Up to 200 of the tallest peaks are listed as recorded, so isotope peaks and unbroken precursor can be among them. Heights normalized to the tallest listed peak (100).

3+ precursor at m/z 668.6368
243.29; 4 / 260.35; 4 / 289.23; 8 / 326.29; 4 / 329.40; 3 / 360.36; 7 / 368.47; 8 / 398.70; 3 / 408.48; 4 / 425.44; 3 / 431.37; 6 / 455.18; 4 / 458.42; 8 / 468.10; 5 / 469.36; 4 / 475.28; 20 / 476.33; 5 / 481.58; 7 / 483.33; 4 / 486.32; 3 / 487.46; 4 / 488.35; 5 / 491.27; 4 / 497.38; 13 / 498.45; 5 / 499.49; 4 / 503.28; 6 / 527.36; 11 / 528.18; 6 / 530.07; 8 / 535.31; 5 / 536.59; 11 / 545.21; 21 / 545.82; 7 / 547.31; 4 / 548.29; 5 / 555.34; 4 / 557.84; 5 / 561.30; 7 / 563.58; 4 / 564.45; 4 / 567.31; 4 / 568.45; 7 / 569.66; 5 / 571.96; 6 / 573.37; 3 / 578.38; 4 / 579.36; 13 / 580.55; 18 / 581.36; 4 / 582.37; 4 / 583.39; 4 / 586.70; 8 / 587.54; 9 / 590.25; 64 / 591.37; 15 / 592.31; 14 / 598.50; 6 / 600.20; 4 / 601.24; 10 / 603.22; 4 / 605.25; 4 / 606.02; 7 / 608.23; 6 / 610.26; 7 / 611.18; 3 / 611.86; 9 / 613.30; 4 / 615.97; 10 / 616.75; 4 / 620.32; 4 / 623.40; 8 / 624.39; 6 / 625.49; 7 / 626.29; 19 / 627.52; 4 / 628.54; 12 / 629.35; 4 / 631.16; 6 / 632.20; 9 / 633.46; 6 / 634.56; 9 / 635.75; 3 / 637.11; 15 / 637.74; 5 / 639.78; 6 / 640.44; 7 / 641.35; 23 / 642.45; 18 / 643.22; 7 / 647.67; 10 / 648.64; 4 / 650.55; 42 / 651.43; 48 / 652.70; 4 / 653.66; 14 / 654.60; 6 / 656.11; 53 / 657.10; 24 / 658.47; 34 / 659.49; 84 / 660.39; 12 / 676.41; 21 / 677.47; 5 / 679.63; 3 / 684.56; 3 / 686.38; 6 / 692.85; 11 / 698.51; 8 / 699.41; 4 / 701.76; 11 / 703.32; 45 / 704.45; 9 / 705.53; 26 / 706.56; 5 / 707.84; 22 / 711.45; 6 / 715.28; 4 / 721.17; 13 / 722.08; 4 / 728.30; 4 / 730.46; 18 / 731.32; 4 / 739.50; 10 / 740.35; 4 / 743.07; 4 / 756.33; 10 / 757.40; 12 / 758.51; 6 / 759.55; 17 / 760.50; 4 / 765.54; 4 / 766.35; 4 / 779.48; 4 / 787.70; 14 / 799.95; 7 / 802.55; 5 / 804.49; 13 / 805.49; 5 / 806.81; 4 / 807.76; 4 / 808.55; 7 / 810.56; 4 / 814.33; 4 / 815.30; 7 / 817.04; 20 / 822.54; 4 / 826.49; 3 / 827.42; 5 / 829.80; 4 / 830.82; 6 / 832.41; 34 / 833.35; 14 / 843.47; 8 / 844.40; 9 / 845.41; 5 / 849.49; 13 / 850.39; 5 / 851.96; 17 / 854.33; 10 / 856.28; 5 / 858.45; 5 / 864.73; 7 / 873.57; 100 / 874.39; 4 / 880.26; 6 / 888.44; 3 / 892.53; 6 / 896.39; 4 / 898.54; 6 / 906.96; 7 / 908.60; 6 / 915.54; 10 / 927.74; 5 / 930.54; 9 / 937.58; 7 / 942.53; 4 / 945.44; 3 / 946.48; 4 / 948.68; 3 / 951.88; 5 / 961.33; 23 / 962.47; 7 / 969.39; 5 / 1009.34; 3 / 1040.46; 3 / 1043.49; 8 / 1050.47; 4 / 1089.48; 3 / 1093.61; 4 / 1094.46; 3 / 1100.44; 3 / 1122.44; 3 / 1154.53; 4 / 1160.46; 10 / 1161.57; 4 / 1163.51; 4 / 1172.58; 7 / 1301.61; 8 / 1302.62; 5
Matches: {"STIENMPAAQEEIDDANR": "firm, 99%"}
Formula: C80H130N24O34S
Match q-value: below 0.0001
Residues whose order the peaks leave open: S1-I3, E4-N5, P7-A8, D15-A16, N17-R18
Fragment annotation:
mz,ion
289.23,y2
475.28,y4
590.25,y5
703.32,y6
832.41,y7
961.33,y8
1089.48,y9
1160.46,y10
730.46,y13++
851.96,y15++
676.41,b6
844.40,b8
1043.49,b10
1172.58,b11
586.70,b11++
1301.61,b12
651.43,b12++
707.84,b13++
849.49,b16-H2O++
545.21,b5 or y9++
756.33,b7-NH3 or b14-H2O++
915.54,b17++ or b9
476.33,y4 13C
591.37,y5 13C
677.47,b6 13C
704.45,y6 13C
833.35,y7 13C
845.41,b8 13C
962.47,y8 13C
1161.57,y10 13C
1302.62,b12 13C

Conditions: The study covers Bathymodiolus thermophilus and Bathymodiolus azoricus. Conditions of this sample: material: gill tissue. Digested with trypsin. Expect fragment mass errors of up to 0.5 m/z.